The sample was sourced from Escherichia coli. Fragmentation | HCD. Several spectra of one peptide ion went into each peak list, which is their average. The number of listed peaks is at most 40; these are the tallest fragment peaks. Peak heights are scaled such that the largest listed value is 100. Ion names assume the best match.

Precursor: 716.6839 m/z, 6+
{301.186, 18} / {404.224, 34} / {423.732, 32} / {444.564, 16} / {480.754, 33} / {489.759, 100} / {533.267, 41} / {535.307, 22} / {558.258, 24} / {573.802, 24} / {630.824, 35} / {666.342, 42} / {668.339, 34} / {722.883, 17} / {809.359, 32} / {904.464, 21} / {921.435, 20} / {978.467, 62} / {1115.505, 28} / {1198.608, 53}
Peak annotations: 404.22 (y4), 533.27 (y5 +E), 921.44 (y9), 1115.51 (y11 +HG), 558.26 (y11(2+)), 809.36 (y16(2+)), 489.76 (b9(2+)), 573.80 (b11(2+) +PA), 630.82 (b12(2+) +N), 666.34 (b13(2+) +A), 444.56 (b13(3+)), 722.88 (b14(2+) +L), 423.73 (b8-H2O(2+)), 480.75 (b9-H2O(2+))
Proposed sequence: HRDLLGATNPANALAGTLRADYADSLTENGTHGSDSVESAAR
P(correct): 90%
Other possibilities: none found
Elemental formula: C177H284N58O67; Calculated mass: 4294.0599 Da; Bond coverage: 10 of 41; Stretches of unproven order: H1-N9, P10-A11, A15-L26, T27-T31, H32-G33, S34-V37, S39-R42